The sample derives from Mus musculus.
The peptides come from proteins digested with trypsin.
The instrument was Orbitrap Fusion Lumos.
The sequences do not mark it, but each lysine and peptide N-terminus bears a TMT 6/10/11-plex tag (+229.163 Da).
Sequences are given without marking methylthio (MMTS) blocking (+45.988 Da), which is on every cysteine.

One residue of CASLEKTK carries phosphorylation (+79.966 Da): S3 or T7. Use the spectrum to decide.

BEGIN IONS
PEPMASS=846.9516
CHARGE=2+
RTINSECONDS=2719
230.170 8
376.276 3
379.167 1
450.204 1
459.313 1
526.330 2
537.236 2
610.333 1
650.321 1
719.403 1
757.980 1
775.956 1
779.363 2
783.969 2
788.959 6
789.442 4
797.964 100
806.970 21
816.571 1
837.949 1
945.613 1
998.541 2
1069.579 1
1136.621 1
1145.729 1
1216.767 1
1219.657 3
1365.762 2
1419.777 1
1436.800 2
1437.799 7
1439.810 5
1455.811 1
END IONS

Modification site T7, peptide CASLEKT(+79.97)K. The ion evidence from b3 at 537.236, b5 at 779.363 and b6 at 1136.621 matches a modified T7 and not a modification on S3.

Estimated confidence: 0.99
Fragment annotation: 230.170 is tag ion, 376.276 is y1, 379.167 is b1, 450.204 is b2, 459.313 is y2-H3PO4, 537.236 is b3, 610.333 is b7-H3PO4^2+, 650.321 is b4, 779.363 is b5, 797.964 is parent-H3PO4^2+, 816.571 is y3-H3PO4, 837.949 is parent-H2O^2+, 945.613 is y4-H3PO4, 1136.621 is b6, 1145.729 is y6-H3PO4, 1216.767 is y7-H3PO4, 1219.657 is b7-H3PO4